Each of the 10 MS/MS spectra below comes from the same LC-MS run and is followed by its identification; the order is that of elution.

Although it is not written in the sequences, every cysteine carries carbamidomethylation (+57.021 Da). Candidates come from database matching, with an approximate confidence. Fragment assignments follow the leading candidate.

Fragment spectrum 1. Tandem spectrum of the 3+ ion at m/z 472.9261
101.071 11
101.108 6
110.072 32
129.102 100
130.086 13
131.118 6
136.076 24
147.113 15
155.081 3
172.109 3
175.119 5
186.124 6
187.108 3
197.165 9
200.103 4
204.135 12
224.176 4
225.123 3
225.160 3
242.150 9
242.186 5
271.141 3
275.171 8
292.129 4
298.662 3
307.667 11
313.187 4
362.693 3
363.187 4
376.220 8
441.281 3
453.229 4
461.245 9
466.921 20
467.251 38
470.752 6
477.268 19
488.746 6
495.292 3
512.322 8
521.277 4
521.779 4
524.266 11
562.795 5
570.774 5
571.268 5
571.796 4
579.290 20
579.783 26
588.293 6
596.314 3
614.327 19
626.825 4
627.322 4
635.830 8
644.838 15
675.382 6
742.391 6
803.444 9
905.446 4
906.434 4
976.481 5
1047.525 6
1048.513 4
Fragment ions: 147.113 -> y1 +K, 204.135 -> y2 +G, 275.171 -> y3 +A, 376.220 -> y4 +T, 477.268 -> y5 +T, 614.327 -> y6 +H, 307.667 -> y6++, 742.391 -> y7 +Q, 905.446 -> y8 +Y, 453.229 -> y8++, 976.481 -> y9 +A, 488.746 -> y9++, 1047.525 -> y10 +A, 524.266 -> y10++, 588.293 -> y11++ +Q, 644.838 -> y12++ +L, 242.186 -> b2 +KL, 441.281 -> b4 +QA, 512.322 -> b5 +A, 675.382 -> b6 +Y, 803.444 -> b7 +Q, 470.752 -> b8++ +H, 521.277 -> b9++ +T, 571.796 -> b10++ +T, 635.830 -> b12++ +AG, 129.102 -> y1-H2O, 130.086 -> y1-NH3, 186.124 -> y2-H2O, 187.108 -> y2-NH3, 596.314 -> y6-H2O, 298.662 -> y6-H2O++, 362.693 -> y7-H2O++, 363.187 -> y7-NH3++, 579.290 -> y11-H2O++, 579.783 -> y11-NH3++, 224.176 -> b2-H2O, 225.160 -> b2-NH3, 495.292 -> b5-NH3, 562.795 -> b10-H2O++, 626.825 -> b12-H2O++, 627.322 -> b12-NH3++, 101.108 -> a1, 466.921 -> p-H2O+++, 467.251 -> p-NH3+++, 172.109 -> int. QA-CO, 200.103 -> int. QA, 242.150 -> int. LQ, 271.141 -> int. QAA, 292.129 -> int. YQ, 313.187 -> int. LQA, 101.071 -> imm(Q), 110.072 -> imm(H), 136.076 -> imm(Y), 521.779 -> b9++ isotope
Leading candidate: KLQAAYQHTTAGK, very strong, 99%
Mods: none
Bond coverage: 12 of 12

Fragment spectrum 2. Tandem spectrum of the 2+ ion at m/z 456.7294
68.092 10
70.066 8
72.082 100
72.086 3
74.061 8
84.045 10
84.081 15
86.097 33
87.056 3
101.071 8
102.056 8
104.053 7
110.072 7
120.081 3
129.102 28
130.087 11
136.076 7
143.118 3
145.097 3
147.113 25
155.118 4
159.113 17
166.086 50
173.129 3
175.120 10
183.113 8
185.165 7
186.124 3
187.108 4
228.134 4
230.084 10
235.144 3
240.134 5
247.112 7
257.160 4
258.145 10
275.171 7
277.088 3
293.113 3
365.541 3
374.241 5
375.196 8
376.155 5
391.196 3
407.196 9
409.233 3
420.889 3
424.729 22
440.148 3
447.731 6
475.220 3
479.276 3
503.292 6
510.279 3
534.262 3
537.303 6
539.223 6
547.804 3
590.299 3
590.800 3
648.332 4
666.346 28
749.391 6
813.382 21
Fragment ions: 147.113 -> y1 +K, 275.171 -> y2 +Q, 374.241 -> y3 +V, 537.303 -> y4 +Y, 666.346 -> y5 +E, 813.382 -> y6 +M(ox), 407.196 -> y6++, 247.112 -> b2 +VM(ox), 376.155 -> b3 +E, 539.223 -> b4 +Y, 129.102 -> y1-H2O, 130.087 -> y1-NH3, 257.160 -> y2-H2O, 258.145 -> y2-NH3, 648.332 -> y5-H2O, 375.196 -> y6-CH4SO++, 183.113 -> b2-CH4SO, 475.220 -> b4-CH4SO, 424.729 -> p-CH4SO++, 228.134 -> int. VQ, 277.088 -> int. M(ox)E, 293.113 -> int. EY, 391.196 -> int. YVQ, 440.148 -> int. M(ox)EY, 72.082 -> imm(V), 84.045 -> imm(E-H2O), 84.081 -> imm(K-NH3), 101.071 -> imm(Q), 102.056 -> imm(E), 104.053 -> imm(M), 136.076 -> imm(Y)
Leading candidate: VM(ox)EYVQK, very strong, 99%
Mods: oxidation on M2
Bond coverage: 6 of 6

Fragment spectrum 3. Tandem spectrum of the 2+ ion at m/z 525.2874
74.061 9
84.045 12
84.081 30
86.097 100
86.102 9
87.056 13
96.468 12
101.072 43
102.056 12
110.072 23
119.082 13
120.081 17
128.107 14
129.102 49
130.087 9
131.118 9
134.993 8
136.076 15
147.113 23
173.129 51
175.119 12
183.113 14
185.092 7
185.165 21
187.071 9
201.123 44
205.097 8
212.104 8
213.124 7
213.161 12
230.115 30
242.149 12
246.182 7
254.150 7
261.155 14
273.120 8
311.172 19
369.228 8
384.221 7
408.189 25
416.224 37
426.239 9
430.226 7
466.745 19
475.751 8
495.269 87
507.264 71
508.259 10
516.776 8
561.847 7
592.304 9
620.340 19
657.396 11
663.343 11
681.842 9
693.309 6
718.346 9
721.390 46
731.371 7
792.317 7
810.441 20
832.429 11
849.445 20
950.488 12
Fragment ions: 147.113 -> y1 +K, 261.155 -> y2 +N, 408.189 -> y3 +M(ox), 507.264 -> y4 +V, 620.340 -> y5 +I, 721.390 -> y6 +T, 849.445 -> y7 +Q, 950.488 -> y8 +T, 475.751 -> y8++, 201.123 -> b2 +VT, 430.226 -> b4 +QT, 129.102 -> y1-H2O, 130.087 -> y1-NH3, 832.429 -> y7-NH3, 416.224 -> y7-H2O++, 466.745 -> y8-H2O++, 183.113 -> b2-H2O, 311.172 -> b3-H2O, 173.129 -> a2, 516.776 -> p-NH3++, 185.165 -> int. IV-CO, 212.104 -> int. TQ-H2O, 213.161 -> int. IV, 230.115 -> int. TQ, 74.061 -> imm(T), 84.045 -> imm(Q-NH3), 84.081 -> imm(K-NH3), 86.097 -> imm(L/I), 87.056 -> imm(N), 101.072 -> imm(Q)
Leading candidate: VTQTIVM(ox)NK, very strong, 99%
Mods: oxidation on M7
Bond coverage: 8 of 8

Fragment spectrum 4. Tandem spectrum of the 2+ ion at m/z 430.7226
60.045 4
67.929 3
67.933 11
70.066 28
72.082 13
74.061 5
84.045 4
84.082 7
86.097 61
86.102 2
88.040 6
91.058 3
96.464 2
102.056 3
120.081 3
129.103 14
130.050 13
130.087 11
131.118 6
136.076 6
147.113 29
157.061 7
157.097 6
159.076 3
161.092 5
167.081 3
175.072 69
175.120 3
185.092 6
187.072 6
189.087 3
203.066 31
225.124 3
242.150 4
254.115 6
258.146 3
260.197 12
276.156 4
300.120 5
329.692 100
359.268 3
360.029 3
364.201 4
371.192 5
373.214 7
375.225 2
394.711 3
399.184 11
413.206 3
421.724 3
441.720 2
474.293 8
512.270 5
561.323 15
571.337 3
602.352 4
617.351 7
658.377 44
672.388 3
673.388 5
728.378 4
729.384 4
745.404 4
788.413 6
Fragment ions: 147.113 -> y1 +K, 260.197 -> y2 +I, 359.268 -> y3 +V, 474.293 -> y4 +D, 561.323 -> y5 +S, 658.377 -> y6 +P, 329.692 -> y6++, 745.404 -> y7 +S, 203.066 -> b2 +DS, 300.120 -> b3 +P, 129.103 -> y1-H2O, 130.087 -> y1-NH3, 728.378 -> y7-NH3, 364.201 -> y7-H2O++, 88.040 -> a1, 175.072 -> a2, 157.097 -> int. SP-CO, 167.081 -> int. SP-H2O, 185.092 -> int. SP, 512.270 -> int. PSDVI, 60.045 -> imm(S), 70.066 -> imm(P), 72.082 -> imm(V), 84.082 -> imm(K-NH3), 86.097 -> imm(L/I)
Leading candidate: DSPSDVIK, very strong, 99%
Mods: none
Bond coverage: 7 of 7

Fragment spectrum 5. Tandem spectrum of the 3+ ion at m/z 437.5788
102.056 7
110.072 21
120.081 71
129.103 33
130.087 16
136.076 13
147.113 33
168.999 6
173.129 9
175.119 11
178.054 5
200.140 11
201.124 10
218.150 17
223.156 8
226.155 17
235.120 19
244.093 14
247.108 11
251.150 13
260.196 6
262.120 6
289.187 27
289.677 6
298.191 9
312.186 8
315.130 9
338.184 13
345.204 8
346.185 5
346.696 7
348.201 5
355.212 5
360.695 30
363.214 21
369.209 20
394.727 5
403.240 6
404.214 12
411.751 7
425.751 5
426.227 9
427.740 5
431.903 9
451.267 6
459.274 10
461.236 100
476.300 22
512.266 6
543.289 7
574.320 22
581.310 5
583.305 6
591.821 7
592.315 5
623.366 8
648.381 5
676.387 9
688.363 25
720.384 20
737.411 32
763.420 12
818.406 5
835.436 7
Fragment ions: 147.113 -> y1 +K, 218.150 -> y2 +A, 289.187 -> y3 +A, 404.214 -> y4 +D, 461.236 -> y5 +G, 574.320 -> y6 +I, 688.363 -> y7 +N, 835.436 -> y8 +F, 543.289 -> y10++ +HI, 591.821 -> y11++ +P, 226.155 -> b2 +KP, 363.214 -> b3 +H, 476.300 -> b4 +I, 623.366 -> b5 +F, 312.186 -> b5++, 737.411 -> b6 +N, 369.209 -> b6++, 425.751 -> b7++ +I, 129.103 -> y1-H2O, 130.087 -> y1-NH3, 200.140 -> y2-H2O, 201.124 -> y2-NH3, 818.406 -> y8-NH3, 583.305 -> y11-NH3++, 345.204 -> b3-H2O, 346.185 -> b3-NH3, 459.274 -> b4-NH3, 720.384 -> b6-NH3, 360.695 -> b6-NH3++, 431.903 -> p-NH3+++, 223.156 -> int. HI-CO, 235.120 -> int. PH, 244.093 -> int. GDA, 251.150 -> int. HI, 262.120 -> int. FN, 315.130 -> int. GDAA, 348.201 -> int. PHI, 512.266 -> int. HIFN, 110.072 -> imm(H), 120.081 -> imm(F)
Leading candidate: KPHIFNIGDAAK, very strong, 99%
Mods: none
Bond coverage: 11 of 11

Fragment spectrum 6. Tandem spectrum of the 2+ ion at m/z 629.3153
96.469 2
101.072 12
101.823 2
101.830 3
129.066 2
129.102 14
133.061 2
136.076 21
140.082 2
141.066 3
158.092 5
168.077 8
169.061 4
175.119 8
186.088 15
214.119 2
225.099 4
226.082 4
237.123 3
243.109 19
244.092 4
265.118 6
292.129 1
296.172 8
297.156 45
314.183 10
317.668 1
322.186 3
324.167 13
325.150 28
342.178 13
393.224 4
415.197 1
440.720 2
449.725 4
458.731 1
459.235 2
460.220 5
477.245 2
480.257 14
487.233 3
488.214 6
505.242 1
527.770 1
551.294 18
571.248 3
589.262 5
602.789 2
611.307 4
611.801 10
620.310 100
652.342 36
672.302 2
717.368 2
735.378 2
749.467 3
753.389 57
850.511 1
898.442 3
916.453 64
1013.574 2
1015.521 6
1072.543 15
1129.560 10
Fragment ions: 175.119 -> y1 +R, 322.186 -> y2 +F, 393.224 -> y3 +A, 480.257 -> y4 +S, 551.294 -> y5 +A, 652.342 -> y6 +T, 753.389 -> y7 +T, 916.453 -> y8 +Y, 458.731 -> y8++, 1015.521 -> y9 +V, 1072.543 -> y10 +G, 1129.560 -> y11 +G, 186.088 -> b2 +QG, 243.109 -> b3 +G, 342.178 -> b4 +V, 505.242 -> b5 +Y, 317.668 -> y6-H2O++, 735.378 -> y7-H2O, 898.442 -> y8-H2O, 449.725 -> y8-H2O++, 527.770 -> y10-H2O++, 168.077 -> b2-H2O, 169.061 -> b2-NH3, 225.099 -> b3-H2O, 226.082 -> b3-NH3, 324.167 -> b4-H2O, 325.150 -> b4-NH3, 487.233 -> b5-H2O, 488.214 -> b5-NH3, 589.262 -> b6-NH3, 101.072 -> a1, 158.092 -> a2, 314.183 -> a4, 477.245 -> a5, 620.310 -> p-H2O++, 214.119 -> int. GGV, 237.123 -> int. YT-CO, 265.118 -> int. YT, 136.076 -> imm(Y)
Leading candidate: QGGVYTTASAFR, very strong, 99%
Mods: none
Bond coverage: 11 of 11

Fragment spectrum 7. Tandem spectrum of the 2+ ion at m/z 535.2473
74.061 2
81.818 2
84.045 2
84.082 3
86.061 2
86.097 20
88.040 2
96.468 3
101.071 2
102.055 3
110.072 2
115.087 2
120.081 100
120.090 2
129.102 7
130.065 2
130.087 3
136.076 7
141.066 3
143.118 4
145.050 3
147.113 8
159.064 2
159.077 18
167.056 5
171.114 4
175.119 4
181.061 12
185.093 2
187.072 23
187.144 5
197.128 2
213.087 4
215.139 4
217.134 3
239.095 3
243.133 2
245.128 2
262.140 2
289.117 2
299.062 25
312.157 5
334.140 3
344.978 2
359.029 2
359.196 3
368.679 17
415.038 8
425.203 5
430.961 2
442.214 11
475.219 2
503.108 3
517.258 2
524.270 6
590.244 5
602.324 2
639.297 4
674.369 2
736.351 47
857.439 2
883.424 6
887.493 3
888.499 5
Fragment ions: 147.113 -> y1 +K, 262.140 -> y2 +D, 425.203 -> y3 +Y, 524.270 -> y4 +V, 639.297 -> y5 +D, 736.351 -> y6 +P, 368.679 -> y6++, 883.424 -> y7 +F, 442.214 -> y7++, 187.072 -> b2 +DA, 334.140 -> b3 +F, 129.102 -> y1-H2O, 130.087 -> y1-NH3, 88.040 -> a1, 159.077 -> a2, 185.093 -> int. PD-CO, 213.087 -> int. PD, 217.134 -> int. FP-CO, 245.128 -> int. FP, 312.157 -> int. PDV, 475.219 -> int. PDVY, 590.244 -> int. PDVYD, 84.082 -> imm(K-NH3), 120.081 -> imm(F), 136.076 -> imm(Y)
Leading candidate: DAFPDVYDK, very strong, 99%
Mods: none
Bond coverage: 7 of 8

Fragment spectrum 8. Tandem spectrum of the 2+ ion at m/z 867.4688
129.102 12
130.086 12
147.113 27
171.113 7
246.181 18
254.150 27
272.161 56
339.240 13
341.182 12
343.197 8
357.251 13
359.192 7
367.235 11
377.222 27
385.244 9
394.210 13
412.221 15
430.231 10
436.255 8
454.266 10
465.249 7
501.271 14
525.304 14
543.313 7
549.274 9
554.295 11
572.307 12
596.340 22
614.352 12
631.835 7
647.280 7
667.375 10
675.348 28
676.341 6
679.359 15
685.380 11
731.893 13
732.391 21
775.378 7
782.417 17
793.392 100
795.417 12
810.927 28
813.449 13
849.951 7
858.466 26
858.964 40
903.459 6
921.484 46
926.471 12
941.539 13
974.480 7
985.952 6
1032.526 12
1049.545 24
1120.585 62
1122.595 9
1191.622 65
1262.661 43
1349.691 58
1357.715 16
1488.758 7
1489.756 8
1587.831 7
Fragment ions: 147.113 -> y1 +K, 246.181 -> y2 +V, 377.222 -> y3 +M, 549.274 -> y5 +GD, 793.392 -> y7 +PF, 921.484 -> y8 +K, 1049.545 -> y9 +Q, 1120.585 -> y10 +A, 1191.622 -> y11 +A, 1262.661 -> y12 +A, 631.835 -> y12++, 1349.691 -> y13 +S, 675.348 -> y13++, 731.893 -> y14++ +L, 782.417 -> y15++ +T, 810.927 -> y16++ +G, 171.113 -> b2 +IG, 272.161 -> b3 +T, 385.244 -> b4 +L, 543.313 -> b6 +SA, 614.352 -> b7 +A, 685.380 -> b8 +A, 813.449 -> b9 +Q, 941.539 -> b10 +K, 1357.715 -> b14, 679.359 -> b14++, 1488.758 -> b15 +M, 1587.831 -> b16 +V, 129.102 -> y1-H2O, 130.086 -> y1-NH3, 775.378 -> y7-H2O, 1032.526 -> y9-NH3, 254.150 -> b3-H2O, 367.235 -> b4-H2O, 454.266 -> b5-H2O, 525.304 -> b6-H2O, 596.340 -> b7-H2O, 667.375 -> b8-H2O, 357.251 -> a4, 858.466 -> p-H2O++, 858.964 -> p-NH3++, 343.197 -> int. LSAA, 359.192 -> int. GTLS, 732.391 -> y14++ isotope, 1489.756 -> b15 isotope
Leading candidate: IGTLSAAAQKPFGDMVK, very strong, 99%
Mods: none
Bond coverage: 14 of 16

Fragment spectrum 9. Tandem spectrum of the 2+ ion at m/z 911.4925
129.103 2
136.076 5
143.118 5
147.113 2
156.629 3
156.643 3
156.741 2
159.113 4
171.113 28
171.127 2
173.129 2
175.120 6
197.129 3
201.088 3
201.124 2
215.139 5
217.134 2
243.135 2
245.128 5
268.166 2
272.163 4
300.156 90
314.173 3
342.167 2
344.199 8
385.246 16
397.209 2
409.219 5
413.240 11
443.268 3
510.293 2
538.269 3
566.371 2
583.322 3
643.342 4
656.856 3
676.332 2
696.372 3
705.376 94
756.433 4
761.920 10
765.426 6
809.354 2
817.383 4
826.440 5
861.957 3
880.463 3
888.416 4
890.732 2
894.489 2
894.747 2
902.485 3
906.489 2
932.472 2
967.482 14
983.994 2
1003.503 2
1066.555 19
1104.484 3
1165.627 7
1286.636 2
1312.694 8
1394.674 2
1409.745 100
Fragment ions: 175.120 -> y1 +R, 409.219 -> y3 +SF, 765.426 -> y6 +KVE, 967.482 -> y8 +SD, 1066.555 -> y9 +V, 1165.627 -> y10 +V, 1312.694 -> y11 +F, 656.856 -> y11++, 1409.745 -> y12 +P, 705.376 -> y12++, 761.920 -> y13++ +I, 826.440 -> y14++ +E, 861.957 -> y15++ +A, 171.113 -> b2 +VA, 300.156 -> b3 +E, 413.240 -> b4 +I, 510.293 -> b5 +P, 756.433 -> b7 +FV, 696.372 -> y12-H2O++, 143.118 -> a2, 272.163 -> a3, 385.246 -> a4, 902.485 -> p-H2O++, 201.088 -> int. AE, 215.139 -> int. EI-CO, 217.134 -> int. PF-CO, 243.135 -> int. EI, 245.128 -> int. PF, 314.173 -> int. AEI, 344.199 -> int. PFV, 443.268 -> int. PFVV
Leading candidate: VAEIPFVVSDKVESFR, very strong, 99%
Mods: none
Bond coverage: 11 of 15

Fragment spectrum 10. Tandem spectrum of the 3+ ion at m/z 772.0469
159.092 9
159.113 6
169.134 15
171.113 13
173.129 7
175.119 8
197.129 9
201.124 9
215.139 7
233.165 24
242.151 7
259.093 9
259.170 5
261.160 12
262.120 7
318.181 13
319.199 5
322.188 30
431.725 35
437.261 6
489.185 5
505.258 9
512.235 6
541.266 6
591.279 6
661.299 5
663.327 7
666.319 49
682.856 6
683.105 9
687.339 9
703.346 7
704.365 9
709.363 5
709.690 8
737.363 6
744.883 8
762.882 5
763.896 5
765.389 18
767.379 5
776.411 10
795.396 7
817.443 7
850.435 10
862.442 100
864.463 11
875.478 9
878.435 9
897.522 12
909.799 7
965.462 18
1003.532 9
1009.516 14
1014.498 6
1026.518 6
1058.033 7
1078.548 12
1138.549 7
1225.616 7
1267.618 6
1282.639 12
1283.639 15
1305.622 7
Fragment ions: 175.119 -> y1 +R, 322.188 -> y2 +F, 666.319 -> y6, 765.389 -> y7 +V, 862.442 -> y8 +P, 431.725 -> y8++, 1009.516 -> y9 +F, 505.258 -> y9++, 1138.549 -> y10 +E, 1267.618 -> y11 +E, 262.120 -> b2 +FN, 591.279 -> b5 +SEL, 704.365 -> b6 +L, 817.443 -> b7 +L, 1305.622 -> b11, 687.339 -> b6-NH3, 169.134 -> int. PV-CO, 197.129 -> int. PV, 215.139 -> int. LT, 259.093 -> int. EE, 489.185 -> int. TEEE, 541.266 -> int. PVGATD
Leading candidate: FNSELLLTEEEFPVGATDFR, very strong, 99%
Mods: none
Bond coverage: 12 of 19

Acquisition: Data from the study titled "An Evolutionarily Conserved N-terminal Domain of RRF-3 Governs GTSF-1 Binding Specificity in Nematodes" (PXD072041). Species in the dataset: Caenorhabditis briggsae and Pristionchus pacificus. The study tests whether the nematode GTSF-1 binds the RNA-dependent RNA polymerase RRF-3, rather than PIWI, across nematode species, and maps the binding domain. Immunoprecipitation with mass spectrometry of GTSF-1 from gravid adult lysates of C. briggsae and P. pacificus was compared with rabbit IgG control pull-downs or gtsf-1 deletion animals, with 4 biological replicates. Conditions of this sample: material: whole animals (gravid adults); genotype: wild type; treatment: IgG control (rabbit IgG); time: adult; extract: immunoprecipitation. Protein cleavage by trypsin. Instrument and fragmentation method: Q Exactive Plus, HCD.